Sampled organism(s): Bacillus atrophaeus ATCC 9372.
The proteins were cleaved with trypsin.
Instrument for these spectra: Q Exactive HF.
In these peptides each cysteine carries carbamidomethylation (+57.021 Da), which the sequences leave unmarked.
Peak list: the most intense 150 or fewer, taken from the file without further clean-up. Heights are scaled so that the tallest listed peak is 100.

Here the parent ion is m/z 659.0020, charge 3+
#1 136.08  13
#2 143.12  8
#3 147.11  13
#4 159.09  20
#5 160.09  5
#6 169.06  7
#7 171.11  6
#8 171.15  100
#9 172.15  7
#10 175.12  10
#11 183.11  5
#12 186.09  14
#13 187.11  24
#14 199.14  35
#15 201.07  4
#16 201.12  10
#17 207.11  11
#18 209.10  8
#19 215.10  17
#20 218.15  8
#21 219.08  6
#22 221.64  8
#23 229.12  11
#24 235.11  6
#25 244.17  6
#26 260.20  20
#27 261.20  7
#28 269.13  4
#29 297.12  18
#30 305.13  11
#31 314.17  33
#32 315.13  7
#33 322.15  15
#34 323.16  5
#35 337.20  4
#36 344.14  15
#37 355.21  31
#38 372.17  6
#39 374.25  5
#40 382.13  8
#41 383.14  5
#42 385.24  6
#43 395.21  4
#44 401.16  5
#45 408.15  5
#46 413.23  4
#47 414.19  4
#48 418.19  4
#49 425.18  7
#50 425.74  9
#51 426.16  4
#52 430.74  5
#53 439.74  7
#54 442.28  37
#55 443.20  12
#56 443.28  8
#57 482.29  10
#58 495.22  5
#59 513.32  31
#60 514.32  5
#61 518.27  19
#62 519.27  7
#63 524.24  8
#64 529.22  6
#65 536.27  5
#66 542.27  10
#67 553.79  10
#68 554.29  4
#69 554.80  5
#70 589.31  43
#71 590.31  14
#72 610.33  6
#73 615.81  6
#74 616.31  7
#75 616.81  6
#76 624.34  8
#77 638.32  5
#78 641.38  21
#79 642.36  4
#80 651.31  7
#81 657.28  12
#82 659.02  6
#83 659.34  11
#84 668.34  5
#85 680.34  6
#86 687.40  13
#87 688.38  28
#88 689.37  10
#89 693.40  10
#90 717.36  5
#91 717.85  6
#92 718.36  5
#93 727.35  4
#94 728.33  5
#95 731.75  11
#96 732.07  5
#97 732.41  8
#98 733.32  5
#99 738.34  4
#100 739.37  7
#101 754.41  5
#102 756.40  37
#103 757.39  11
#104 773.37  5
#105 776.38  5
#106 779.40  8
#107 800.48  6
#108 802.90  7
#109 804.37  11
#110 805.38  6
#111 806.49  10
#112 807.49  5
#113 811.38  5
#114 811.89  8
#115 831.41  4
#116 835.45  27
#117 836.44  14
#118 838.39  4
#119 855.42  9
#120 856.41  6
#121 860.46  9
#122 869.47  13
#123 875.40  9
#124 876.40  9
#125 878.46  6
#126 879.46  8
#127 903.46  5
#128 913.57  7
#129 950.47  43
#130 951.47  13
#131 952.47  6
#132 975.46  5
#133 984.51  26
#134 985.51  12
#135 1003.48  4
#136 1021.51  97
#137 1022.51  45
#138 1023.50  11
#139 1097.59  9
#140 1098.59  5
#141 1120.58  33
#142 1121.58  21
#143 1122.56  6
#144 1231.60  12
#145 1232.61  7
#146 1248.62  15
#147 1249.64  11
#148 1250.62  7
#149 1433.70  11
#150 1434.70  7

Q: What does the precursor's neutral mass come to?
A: Evaluating 3 × (m/z − 1.00728) gives 1973.984 Da.

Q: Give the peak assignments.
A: 147.11 y1, 218.15 y2, 355.21 y3, 518.27 y4, 589.31 y5, 688.38 y6, 835.45 y7, 950.47 y8, 1021.51 y9, 1120.58 y10, 1433.70 y13, 717.36 y13 2+, 831.41 y15 2+, 199.14 b2, 314.17 b3, 413.23 b4, 727.35 b7, 855.42 b8, 201.12 y2-NH3, 337.20 y3-H2O, 1231.60 y11-NH3, 615.81 y11-H2O 2+, 616.31 y11-NH3 2+, 680.34 y12-NH3 2+, 773.37 y14-NH3 2+, 838.39 b8-NH3, 171.15 a2, 385.24 a4, 143.12 internal-VA-CO, 171.11 internal-VA, 186.09 internal-GQ, 187.11 internal-VD-CO, 207.11 internal-AY-CO, 209.10 internal-HA, 215.10 internal-VD, 229.12 internal-VE, 235.11 internal-AY, 297.12 internal-EGQ-H2O, 315.13 internal-EGQ, 344.14 internal-DVE, 372.17 internal-AYH, 401.16 internal-DVEG, 414.19 internal-VEGQ, 443.20 internal-AYHA, 136.08 imm(Y), 172.15 a2 iso1, 590.31 y5 iso1, 616.81 y11-NH3 2+ iso1, 951.47 y8 iso1, 952.47 y8 iso2, 1022.51 y9 iso1, 1023.50 y9 iso2, 1121.58 y10 iso1, 1232.61 y11-NH3 iso1, 1434.70 y13 iso1

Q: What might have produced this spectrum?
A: {"VVDVEGQQVADFVAYHAK": 0.99}

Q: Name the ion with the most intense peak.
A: The peak at m/z 171.15 is a2: the first 2 residues (VV), charge 1+, minus CO.

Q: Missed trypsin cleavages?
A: None present.

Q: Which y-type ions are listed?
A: y1, y2, y3, y4, y5, y6, y7, y8, y9, y10, y13 and y15.

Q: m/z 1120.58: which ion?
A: Assignment for m/z 1120.58: y10, i.e. the last 10 residues (VADFVAYHAK), charge 1+.